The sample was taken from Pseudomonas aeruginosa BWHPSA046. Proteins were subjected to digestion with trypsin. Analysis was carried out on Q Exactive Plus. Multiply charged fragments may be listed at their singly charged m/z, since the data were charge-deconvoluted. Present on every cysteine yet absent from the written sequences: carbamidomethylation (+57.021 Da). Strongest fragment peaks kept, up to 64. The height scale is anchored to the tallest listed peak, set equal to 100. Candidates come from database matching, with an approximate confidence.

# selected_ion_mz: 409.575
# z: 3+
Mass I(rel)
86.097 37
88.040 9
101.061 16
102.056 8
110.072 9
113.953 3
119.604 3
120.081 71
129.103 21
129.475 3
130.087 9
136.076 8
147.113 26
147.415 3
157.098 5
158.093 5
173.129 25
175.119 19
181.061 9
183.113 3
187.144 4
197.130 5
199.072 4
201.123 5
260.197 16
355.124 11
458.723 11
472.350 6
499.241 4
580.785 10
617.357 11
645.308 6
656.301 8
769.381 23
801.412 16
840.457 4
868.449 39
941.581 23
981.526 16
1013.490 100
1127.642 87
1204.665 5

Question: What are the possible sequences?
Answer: {"VGETRPDLVLK": "high"}

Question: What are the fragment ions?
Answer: immonium L/I at 86.097; immonium D at 88.040; immonium E at 102.056; a2 at 129.103; y1-NH3 at 130.087; y1 at 147.113; b2 at 157.098; y2 at 260.197; y4 at 472.350; a8 at 840.457; b8 at 868.449; y8 at 941.581; y10 at 1127.642

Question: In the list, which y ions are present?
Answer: y1, y2, y4, y8 and y10.

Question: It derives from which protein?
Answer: Universal stress protein (uspE_1, A0A081HT22), residues 103 to 113 (not unique: other genes encoding it, 4).